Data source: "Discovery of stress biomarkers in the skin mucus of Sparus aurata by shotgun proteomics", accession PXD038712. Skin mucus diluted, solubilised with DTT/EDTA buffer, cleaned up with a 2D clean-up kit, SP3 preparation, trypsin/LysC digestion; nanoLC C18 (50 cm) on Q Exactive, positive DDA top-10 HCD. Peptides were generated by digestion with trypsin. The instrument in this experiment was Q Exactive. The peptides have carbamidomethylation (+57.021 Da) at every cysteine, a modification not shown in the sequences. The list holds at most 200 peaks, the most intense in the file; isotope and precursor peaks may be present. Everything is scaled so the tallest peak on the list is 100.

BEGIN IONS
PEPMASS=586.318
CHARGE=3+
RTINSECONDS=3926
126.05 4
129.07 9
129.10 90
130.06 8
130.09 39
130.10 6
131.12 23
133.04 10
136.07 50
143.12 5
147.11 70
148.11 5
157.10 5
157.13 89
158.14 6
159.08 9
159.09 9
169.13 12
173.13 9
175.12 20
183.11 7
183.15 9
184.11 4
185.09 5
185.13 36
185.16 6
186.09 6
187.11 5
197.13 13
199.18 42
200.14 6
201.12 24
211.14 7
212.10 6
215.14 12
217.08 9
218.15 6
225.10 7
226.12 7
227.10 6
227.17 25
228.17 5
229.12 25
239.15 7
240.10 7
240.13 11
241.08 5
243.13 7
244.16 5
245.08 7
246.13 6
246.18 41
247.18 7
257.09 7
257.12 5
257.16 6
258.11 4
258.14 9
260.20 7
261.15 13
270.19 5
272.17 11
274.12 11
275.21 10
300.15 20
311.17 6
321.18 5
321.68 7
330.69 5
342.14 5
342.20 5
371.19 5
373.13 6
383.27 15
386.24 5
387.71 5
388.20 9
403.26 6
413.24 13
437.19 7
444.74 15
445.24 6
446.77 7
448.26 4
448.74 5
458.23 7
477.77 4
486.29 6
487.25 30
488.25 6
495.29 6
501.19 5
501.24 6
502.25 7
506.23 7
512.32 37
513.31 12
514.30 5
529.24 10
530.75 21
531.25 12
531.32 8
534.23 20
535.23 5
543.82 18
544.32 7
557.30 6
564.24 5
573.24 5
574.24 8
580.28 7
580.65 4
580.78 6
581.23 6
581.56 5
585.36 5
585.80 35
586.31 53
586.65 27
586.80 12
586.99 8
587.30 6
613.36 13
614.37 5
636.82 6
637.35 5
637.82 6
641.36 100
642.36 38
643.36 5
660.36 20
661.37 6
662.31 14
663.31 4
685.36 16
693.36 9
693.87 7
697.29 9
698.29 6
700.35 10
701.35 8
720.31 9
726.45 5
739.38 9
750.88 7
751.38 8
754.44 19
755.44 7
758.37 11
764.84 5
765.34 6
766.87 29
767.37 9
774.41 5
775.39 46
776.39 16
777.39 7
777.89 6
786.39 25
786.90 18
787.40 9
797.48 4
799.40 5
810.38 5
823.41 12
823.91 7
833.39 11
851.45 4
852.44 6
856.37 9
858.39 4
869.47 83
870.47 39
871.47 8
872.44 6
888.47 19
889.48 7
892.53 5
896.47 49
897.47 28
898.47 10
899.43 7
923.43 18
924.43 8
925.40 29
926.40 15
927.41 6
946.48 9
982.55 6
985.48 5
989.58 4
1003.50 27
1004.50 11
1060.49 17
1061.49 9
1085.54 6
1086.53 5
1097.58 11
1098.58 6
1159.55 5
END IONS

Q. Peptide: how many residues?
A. The peptide is 14 residues long.

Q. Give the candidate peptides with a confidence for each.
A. {"RILEELDLDEQQKK": "99%"}

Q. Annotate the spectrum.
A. 641.36 b5, 129.10 y1-H2O, 869.47 b7, 147.11 y1, 775.39 y6, 870.47 b7 isotope, 130.09 y1-NH3, 642.36 b5 isotope, 512.32 b4, 1003.50 y8, 660.36 y5, 888.47 y7, 754.44 b6, 776.39 y6 isotope, 444.74 y7^2, 383.27 b3, 613.36 a5, 513.31 y4-H2O, 1097.58 b9, 758.37 y6-NH3, 1004.50 y8 isotope, 275.21 y2, 388.20 y6^2, 531.32 y4, 871.47 b7 2nd isotope, 889.48 y7 isotope, 321.68 y5-H2O^2, 502.25 y8^2, 777.39 y6 2nd isotope, 755.44 b6 isotope, 1098.58 b9 isotope, 373.13 int DEQ, 403.26 y3, 445.24 y7^2 isotope, 982.55 b8, 130.10 y1-H2O isotope, 852.44 b7-NH3, 661.37 y5 isotope, 495.29 b4-NH3, 342.20 int LDL, 386.24 y3-NH3, 614.37 a5 isotope, 643.36 b5 2nd isotope, 726.45 a6, 148.11 y1 isotope, 330.69 y5^2, 514.30 y4-NH3, 501.19 int DEQQ, 270.19 b2, 851.45 b7-H2O

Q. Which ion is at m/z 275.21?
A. It is y2 at m/z 275.21: the last 2 residues (KK), charge 1+.

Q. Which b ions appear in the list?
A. b2, b3, b4, b5, b6, b7, b8 and b9.